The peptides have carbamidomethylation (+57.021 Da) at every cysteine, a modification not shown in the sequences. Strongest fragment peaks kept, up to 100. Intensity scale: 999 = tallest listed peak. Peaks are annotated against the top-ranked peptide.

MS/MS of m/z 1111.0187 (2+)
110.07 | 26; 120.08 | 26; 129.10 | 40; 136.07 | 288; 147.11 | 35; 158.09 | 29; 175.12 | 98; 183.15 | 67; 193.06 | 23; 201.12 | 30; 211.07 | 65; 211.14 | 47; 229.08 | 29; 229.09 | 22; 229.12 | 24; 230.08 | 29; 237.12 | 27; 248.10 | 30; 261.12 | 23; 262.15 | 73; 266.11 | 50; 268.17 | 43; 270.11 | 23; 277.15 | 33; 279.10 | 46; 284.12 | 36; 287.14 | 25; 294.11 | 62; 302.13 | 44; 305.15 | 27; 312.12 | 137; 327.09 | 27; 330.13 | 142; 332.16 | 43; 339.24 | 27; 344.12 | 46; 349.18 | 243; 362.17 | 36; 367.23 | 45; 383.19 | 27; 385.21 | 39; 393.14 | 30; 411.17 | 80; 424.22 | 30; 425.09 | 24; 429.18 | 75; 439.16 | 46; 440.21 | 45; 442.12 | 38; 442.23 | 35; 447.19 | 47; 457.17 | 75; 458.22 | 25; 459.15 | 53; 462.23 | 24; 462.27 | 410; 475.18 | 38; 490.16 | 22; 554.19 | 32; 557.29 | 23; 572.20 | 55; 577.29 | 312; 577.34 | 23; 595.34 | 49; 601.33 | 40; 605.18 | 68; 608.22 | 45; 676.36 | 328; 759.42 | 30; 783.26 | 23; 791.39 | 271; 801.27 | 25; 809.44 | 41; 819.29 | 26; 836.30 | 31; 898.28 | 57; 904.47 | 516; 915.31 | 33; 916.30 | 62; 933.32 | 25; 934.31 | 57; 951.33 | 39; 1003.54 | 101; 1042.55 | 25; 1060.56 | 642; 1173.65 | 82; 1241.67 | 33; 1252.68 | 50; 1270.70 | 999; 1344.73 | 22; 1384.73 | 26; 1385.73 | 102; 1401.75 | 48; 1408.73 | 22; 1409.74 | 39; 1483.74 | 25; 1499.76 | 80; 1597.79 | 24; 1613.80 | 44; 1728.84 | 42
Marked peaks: 175.12 (y1 +R), 262.15 (y2 +S), 349.18 (y3 +S), 462.27 (y4 +I), 577.29 (y5 +D), 676.36 (y6 +V), 791.39 (y7 +D), 904.47 (y8 +L), 1003.54 (y9 +V), 1060.56 (y10 +G), 1173.65 (y11 +I), 1270.70 (y12 +P), 1385.73 (y13 +D), 1499.76 (y14 +N), 1613.80 (y15 +N), 1728.84 (y16 +D), 229.08 (b2 +[Acetyl]-EG), 330.13 (b3 +T), 608.22 (b5 +YD), 836.30 (b7 +NN), 951.33 (b8 +D), 158.09 (y1-17), 332.16 (y3-17), 1042.55 (y10-18), 1252.68 (y12-18), 211.07 (b2-18), 312.12 (b3-18), 475.18 (b4-18), 933.32 (b8-18), 934.31 (b8-17), 302.13 (a3), 183.15 (internal PI-28), 201.12 (internal IS), 211.14 (internal PI), 229.09 (internal NN), 229.12 (internal LD), 230.08 (internal DN), 268.17 (internal PIG), 279.10 (internal YD), 344.12 (internal DNN), 367.23 (internal PIGV), 383.19 (internal DPIG), 385.21 (internal GVLD), 393.14 (internal YDN), 440.21 (internal NDPI), 459.15 (internal DNND), 595.34 (internal PIGVLD), 136.07 (immonium Y)
Likeliest peptide: [Acetyl]-EGTYDNNDPIGVLDVDISSR (80%)
Measured neutral mass: 2220.023 Da

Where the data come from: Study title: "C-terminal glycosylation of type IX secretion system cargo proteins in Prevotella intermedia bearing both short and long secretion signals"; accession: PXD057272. Biological source: Prevotella intermedia ATCC 25611 = DSM 20706. Sample details: strain: ATCC 25611; medium: brain-heart infusion and tryptic soy broth with hemin, vitamin K and cysteine; time: 24 h growth. Digested with trypsin. The experiment used Orbitrap Fusion Lumos as its mass spectrometer.